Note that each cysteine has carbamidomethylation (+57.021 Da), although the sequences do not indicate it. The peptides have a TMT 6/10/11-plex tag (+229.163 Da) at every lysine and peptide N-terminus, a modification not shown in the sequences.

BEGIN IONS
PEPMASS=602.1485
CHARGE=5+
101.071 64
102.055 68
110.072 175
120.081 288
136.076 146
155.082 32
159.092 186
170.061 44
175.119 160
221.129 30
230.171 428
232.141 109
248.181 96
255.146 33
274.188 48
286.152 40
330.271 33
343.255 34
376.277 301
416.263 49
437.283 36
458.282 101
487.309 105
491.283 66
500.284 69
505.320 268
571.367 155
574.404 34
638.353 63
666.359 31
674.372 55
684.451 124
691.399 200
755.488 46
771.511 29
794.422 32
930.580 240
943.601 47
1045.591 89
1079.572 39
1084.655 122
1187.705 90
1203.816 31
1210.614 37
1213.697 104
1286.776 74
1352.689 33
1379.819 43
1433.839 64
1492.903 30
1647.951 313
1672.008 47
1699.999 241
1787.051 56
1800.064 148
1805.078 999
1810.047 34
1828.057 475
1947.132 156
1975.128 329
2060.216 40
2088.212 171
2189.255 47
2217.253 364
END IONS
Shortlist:
1. KAGGTGPGEEKQFLEVWEK [99%]
Mods: only the fixed ones
Elemental formula: C126[13C]16H224N28[15N]4O38
Monoisotopic mass: 3005.6997 Da
Mass error: +2.1 ppm
Intensity explained: 60%
From protein: Acylamino-acid-releasing enzyme (APEH, P13798)
Protein positions: 108-126
Taxon: Homo sapiens
Measured neutral mass: 3005.706 Da
Order not fixed by the main ion series: K1-T5, P7-G8, E10-K11
Marked peaks:
y1 376.277
y2 505.320
y3 691.399
b5++ 437.283
b6 930.580
b8 1084.655
b9 1213.697
b11 1699.999
b12 1828.057
b13 1975.128
b14 2088.212
b15 2217.253
y2-H2O 487.309
y3-NH3 674.372
y9-NH3 1647.951
b4-NH3 755.488
b12-H2O 1810.047
a11 1672.008
a12 1800.064
a13 1947.132
a14 2060.216
a15 2189.255
int. GP 155.082
imm(Q) 101.071
imm(E) 102.055
imm(F) 120.081
imm(W) 159.092
whole tag 230.171

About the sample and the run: The sample was sourced from Homo sapiens. Sample conditions: strain: iPSC line with NKX2-1 GFP and SFTPC tdTomato reporters; material: iPSC-derived alveolar epithelial type 2 cells; genotype: doxycycline-inducible KRAS G12D in AAVS1; extract: whole proteome; tmt mix: doxycycline vs vehicle. Protein cleavage by trypsin. The peptides were measured on Q Exactive HF-X. Peaks come from MaxQuant's processed lists, in which most multiply charged fragments are given as 1+.